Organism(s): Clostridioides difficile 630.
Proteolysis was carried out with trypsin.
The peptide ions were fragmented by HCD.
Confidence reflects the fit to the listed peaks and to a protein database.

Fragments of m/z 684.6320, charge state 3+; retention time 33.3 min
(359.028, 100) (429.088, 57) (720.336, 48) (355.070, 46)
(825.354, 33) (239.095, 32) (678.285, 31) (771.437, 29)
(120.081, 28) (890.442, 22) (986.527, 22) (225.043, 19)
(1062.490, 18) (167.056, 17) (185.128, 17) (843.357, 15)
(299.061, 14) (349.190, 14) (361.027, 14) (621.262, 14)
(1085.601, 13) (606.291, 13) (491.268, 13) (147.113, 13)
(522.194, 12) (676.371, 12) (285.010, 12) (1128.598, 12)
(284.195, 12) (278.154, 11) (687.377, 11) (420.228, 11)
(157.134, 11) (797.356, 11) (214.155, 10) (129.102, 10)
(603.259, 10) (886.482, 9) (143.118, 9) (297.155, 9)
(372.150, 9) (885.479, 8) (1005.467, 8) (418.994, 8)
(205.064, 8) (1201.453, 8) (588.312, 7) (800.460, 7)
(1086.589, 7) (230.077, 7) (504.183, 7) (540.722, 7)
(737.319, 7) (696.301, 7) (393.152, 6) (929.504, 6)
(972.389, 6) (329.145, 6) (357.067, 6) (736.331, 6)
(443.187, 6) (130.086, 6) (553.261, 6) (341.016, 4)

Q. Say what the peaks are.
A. 147.113 y1 +K | 278.154 y2 +M | 349.190 y3 +A | 420.228 y4 +A | 491.268 y5 +A | 606.291 y6 +D | 720.336 y7 +N | 890.442 y9 +GI | 1005.467 y10 +D | 1062.490 y11 +G | 696.301 b7 | 843.357 b8 +F | 129.102 y1-H2O | 130.086 y1-NH3 | 522.194 b5-H2O | 621.262 b6-H2O | 678.285 b7-H2O | 825.354 b8-H2O | 972.389 b9-H2O | 1201.453 b12-H2O | 230.077 int(GDG) | 329.145 int(DAAA) | 372.150 int(NDAA) | 120.081 immonium F

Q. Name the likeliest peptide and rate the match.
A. {"EN[Deamidated]GHTVGFM[Oxidation]GDGINDAAAMK": "90%"}

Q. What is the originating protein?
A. Magnesium-transporting ATPase, P-type 1 (mgtA, Q180M0), residues 630 to 649.